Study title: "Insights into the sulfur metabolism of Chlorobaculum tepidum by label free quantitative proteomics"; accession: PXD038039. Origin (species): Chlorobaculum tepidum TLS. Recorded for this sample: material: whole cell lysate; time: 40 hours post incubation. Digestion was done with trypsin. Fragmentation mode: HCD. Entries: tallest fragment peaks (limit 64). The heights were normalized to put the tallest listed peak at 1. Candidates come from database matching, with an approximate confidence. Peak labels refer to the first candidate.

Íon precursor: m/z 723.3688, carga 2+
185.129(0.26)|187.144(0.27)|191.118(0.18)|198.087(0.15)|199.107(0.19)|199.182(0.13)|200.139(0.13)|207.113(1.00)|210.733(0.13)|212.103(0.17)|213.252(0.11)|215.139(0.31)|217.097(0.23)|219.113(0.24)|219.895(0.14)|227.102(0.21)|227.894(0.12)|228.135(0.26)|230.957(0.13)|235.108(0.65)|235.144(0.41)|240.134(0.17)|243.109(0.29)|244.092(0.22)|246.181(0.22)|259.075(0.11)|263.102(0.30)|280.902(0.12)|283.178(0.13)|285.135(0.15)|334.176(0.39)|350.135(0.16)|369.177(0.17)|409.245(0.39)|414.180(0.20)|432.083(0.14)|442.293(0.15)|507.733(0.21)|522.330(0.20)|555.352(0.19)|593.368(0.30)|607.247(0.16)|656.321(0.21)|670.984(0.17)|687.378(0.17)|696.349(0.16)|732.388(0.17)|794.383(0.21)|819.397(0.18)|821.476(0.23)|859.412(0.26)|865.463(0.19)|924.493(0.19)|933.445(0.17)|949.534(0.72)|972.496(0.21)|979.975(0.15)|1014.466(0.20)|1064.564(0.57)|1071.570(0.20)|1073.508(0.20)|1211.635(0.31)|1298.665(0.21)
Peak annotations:
207.113 a2
217.097 b2-18
228.135 internal-GAV
235.108 b2
244.092 internal-DGA
246.181 y2
350.135 internal-SFD
409.245 y3
522.330 y4
593.368 y5
607.247 b6-18
821.476 y7
949.534 y9
1064.564 y10
1211.635 y11
1298.665 y12
Candidates, best first: {"FSFDGAVEALYVK": 0.99}
Modified residues: none; Molecular formula: C69H100N14O20; Intensity explained: 39%; Residues whose order the peaks leave open: G5-A6, V7-E8, V12-K13